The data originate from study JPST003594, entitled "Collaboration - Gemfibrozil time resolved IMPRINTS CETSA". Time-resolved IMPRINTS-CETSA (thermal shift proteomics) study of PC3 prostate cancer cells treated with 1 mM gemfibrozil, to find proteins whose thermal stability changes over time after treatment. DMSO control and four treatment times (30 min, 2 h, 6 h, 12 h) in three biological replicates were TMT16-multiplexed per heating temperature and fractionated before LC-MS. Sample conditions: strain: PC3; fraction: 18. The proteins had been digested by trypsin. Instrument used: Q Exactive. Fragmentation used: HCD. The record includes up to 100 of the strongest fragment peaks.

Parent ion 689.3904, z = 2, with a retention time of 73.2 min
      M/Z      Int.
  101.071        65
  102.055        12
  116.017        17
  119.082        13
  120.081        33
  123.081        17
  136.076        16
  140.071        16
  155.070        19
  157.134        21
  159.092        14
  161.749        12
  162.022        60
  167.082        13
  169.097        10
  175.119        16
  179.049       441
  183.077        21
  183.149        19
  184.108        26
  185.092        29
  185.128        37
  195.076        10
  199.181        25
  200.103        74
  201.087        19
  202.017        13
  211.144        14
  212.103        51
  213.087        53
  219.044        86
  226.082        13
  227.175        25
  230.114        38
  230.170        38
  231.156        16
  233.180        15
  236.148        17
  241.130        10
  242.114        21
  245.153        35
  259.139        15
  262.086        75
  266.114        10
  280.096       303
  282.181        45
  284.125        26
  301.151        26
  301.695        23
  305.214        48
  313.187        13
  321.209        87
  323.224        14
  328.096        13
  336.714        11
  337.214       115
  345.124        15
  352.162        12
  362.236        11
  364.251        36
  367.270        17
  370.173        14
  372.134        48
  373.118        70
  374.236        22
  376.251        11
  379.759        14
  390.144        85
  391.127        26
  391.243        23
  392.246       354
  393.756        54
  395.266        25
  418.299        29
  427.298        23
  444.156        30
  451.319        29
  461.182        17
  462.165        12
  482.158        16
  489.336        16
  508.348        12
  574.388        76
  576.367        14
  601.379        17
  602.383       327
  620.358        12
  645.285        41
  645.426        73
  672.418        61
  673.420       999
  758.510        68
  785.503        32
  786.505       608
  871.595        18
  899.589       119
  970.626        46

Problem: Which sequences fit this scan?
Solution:
1) (+304.21)-SPLALLAQTC(+57.02) | high

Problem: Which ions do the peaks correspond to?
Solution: immonium Q (101.071) | internal LA-CO (157.134) | y(1) (179.049) | internal PL-CO (183.149) | internal LA (185.128) | internal LL-CO (199.181) | internal AQ (200.103) | internal PL (211.144) | internal QT-H2O (212.103) | internal LL (227.175) | internal QT (230.114) | y(2)-H2O (262.086) | y(2) (280.096) | internal PLA (282.181) | internal AQT (301.151) | intact tag (305.214) | internal LAQ (313.187) | a(1) (364.251) | y(3)-H2O (390.144) | y(3)-NH3 (391.127) | b(1) (392.246) | internal PLAL (395.266) | y(4)-H2O (461.182) | y(4)-NH3 (462.165) | internal PLALL (508.348) | a(3) (574.388) | b(3) (602.383) | a(4) (645.426) | b(4) (673.420) | a(5) (758.510) | b(5) (786.505) | a(6) (871.595) | b(6) (899.589) | b(7) (970.626)

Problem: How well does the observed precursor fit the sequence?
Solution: Using the theoretical m/z of 689.3902, one obtains an error of +0.3 ppm.

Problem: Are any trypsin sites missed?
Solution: None present.

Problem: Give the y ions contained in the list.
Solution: y1 and y2.